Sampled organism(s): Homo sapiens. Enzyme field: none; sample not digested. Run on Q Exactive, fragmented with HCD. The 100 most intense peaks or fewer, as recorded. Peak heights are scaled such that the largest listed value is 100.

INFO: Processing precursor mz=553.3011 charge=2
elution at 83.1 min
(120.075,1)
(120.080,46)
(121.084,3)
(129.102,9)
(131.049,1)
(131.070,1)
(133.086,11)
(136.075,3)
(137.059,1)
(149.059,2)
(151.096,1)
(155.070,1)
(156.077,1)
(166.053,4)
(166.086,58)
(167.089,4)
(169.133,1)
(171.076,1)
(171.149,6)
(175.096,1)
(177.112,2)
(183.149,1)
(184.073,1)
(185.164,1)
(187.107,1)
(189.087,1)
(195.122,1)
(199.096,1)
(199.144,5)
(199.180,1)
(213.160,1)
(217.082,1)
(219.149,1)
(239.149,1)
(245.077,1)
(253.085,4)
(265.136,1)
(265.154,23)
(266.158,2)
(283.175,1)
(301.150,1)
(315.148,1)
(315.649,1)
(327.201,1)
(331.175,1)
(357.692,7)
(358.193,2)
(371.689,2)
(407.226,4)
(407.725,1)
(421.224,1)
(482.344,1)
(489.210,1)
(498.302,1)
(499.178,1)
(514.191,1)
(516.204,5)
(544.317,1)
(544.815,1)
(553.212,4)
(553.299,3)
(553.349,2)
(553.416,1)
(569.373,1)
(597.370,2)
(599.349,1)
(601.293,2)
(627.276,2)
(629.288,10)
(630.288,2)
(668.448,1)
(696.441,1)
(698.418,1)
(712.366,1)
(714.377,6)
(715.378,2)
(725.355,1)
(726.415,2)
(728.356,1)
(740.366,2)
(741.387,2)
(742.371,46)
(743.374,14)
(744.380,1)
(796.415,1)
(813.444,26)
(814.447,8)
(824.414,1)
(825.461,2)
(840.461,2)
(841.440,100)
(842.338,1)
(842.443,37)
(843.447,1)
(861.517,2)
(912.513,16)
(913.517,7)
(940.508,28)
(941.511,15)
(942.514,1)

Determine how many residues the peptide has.
It has 9 residues.

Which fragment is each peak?
y1 at 166.09; y2 at 265.15; y7 at 861.52; b2 at 245.08; b4 at 516.20; b5 at 629.29; b5 2+ at 315.15; b6 at 742.37; b6 2+ at 371.69; b7 at 841.44; b7 2+ at 421.22; b8 at 940.51; b4-NH3 at 499.18; b7-NH3 at 824.41; a2 at 217.08; a5 at 601.29; a6 at 714.38; a7 at 813.44; a8 at 912.51; precursor 2+ at 553.30; int. VV-CO at 171.15; int. LV-CO at 185.16; int. VV at 199.14; int. LV at 213.16; int. RLLV at 482.34; int. DRLL at 498.30; Imm-F at 120.08; Imm-F isotope at 121.08; y1 isotope at 167.09; y2 isotope at 266.16; b5 2+ isotope at 315.65; b5 isotope at 630.29; a6 isotope at 715.38; b6 isotope at 743.37; b6 2nd isotope at 744.38; a7 isotope at 814.45; b7 isotope at 842.44; b7 2nd isotope at 843.45; a8 isotope at 913.52; b8 isotope at 941.51; b8 2nd isotope at 942.51

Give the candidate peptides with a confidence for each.
1. DEDRLLVVF	0.90

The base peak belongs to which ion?
m/z 841.440 corresponds to b7, i.e. the first 7 residues (DEDRLLV), charge 1+.

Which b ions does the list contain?
b2, b4, b5, b6, b7 and b8.